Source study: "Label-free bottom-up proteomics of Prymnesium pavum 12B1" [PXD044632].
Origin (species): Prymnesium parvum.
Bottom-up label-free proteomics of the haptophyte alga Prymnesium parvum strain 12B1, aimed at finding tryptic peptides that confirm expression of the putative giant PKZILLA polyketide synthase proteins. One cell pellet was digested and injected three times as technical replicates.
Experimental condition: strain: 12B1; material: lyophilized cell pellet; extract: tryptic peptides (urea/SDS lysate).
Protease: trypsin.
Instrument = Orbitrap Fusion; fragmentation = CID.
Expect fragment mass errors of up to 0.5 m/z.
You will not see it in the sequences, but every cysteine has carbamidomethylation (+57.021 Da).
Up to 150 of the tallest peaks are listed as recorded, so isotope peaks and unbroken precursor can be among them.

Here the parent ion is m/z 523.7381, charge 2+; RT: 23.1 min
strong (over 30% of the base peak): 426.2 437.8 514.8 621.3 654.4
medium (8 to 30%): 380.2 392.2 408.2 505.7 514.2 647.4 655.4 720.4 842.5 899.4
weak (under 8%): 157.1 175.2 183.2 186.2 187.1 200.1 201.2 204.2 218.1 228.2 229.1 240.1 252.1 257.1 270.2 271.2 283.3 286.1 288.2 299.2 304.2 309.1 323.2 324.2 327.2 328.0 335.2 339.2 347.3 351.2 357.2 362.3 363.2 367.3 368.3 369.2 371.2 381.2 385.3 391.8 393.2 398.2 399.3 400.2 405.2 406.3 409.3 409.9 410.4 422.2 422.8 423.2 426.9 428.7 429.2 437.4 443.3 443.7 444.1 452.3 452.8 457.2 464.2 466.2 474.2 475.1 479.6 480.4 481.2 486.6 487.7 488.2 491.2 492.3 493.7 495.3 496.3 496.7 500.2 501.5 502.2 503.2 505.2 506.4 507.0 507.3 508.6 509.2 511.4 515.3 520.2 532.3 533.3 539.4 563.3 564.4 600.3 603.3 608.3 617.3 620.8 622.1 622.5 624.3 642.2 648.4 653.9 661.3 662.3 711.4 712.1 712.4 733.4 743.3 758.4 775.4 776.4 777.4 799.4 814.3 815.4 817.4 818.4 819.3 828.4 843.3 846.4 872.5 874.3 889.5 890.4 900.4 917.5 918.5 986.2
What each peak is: y_1 +R 175.2, y_3 +TE 405.2, y_4 +D 520.2, y_5 +T 621.3, y_6 +V 720.4, y_7 +G 777.4, y_8(2+) +P 437.8, y_9(2+) +G 466.2, b_4 327.2, b_5 +V 426.2, y_7-H2O(2+) 380.2, b_4-H2O 309.1, b_5-H2O 408.2, b_6-H2O 509.2, a_5 398.2, parent-H2O(2+) 514.8, y_3 13C 406.3, b_5-H2O 13C 409.3
Peptide call: DGPGVTDTER (very high, 99%)
Modifications: none
Molecular formula: C41H67N13O19
Error: -5.7 ppm
Species: Prymnesium parvum
Observed mass: 1045.462 Da